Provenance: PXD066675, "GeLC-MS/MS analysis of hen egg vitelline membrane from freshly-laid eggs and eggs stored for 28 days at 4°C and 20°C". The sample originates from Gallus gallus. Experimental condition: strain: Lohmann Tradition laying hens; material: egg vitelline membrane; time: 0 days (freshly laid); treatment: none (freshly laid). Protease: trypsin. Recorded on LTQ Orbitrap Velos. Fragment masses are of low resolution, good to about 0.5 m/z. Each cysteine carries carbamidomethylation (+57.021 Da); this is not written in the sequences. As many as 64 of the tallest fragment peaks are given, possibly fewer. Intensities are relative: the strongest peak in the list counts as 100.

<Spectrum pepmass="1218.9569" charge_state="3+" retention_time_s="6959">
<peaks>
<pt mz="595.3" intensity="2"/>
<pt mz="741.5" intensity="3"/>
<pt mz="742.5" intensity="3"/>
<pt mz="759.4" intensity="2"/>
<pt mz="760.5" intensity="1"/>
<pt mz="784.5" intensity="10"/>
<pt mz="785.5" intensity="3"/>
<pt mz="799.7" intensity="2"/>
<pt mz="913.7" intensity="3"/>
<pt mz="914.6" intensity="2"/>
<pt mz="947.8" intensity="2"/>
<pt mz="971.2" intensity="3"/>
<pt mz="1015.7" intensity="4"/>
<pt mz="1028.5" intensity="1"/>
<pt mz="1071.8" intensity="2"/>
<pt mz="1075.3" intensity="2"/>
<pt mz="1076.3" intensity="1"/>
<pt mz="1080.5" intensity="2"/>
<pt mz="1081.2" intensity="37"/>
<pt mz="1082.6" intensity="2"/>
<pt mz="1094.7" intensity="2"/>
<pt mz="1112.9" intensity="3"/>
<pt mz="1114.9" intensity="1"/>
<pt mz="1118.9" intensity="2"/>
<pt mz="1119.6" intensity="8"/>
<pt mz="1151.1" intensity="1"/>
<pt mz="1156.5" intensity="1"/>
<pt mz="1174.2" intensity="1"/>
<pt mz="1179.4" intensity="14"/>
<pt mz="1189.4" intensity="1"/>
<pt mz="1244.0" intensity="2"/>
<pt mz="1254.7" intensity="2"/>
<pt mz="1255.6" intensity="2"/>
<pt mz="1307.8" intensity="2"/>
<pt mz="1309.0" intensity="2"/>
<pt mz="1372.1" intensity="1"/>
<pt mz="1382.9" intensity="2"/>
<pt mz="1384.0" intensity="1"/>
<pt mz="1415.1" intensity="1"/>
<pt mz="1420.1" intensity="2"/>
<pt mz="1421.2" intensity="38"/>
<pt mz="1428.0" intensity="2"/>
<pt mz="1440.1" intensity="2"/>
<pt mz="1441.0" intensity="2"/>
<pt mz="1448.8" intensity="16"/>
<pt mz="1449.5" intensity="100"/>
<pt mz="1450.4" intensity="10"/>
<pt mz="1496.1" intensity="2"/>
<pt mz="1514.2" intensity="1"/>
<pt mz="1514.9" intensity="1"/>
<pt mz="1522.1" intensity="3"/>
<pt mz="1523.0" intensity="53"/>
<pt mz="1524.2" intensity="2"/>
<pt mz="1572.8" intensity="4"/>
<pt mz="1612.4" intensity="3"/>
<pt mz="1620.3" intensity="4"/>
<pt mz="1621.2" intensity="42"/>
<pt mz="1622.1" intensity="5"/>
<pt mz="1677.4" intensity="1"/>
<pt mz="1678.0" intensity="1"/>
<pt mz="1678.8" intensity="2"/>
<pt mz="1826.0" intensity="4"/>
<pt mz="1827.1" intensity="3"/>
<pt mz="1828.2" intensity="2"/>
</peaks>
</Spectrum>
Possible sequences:
* TSLNPVFGPQQVYGLIDGSVSIKCFYPPTTVNR, probability 99%
Modifications: only the fixed ones
Elemental formula: C166H256N42O49S
Precursor error: -1.7 ppm
Share of listed intensity explained: 16%
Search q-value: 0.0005
Source protein: Polymeric immunoglobulin receptor (PIGR, A0A8V1ACV0)
Measured neutral mass: 3653.849 Da
Residues whose order the peaks leave open: T1-L3, P5-F7, G8-I16, G18-K23, C24-Y26, P27-R33
Fragment assignments:
y26^2 1448.8
y32-H2O^3 1179.4
y7 784.5
y16 1826.0
y29^2 1620.3
y7 iso1 785.5
y16 iso1 1827.1
y17^2 971.2
b7-H2O 741.5
y30^3 1118.9
b7 759.4
y10 1254.7
b21-H2O^2 1071.8
y10 iso1 1255.6
b7 iso1 760.5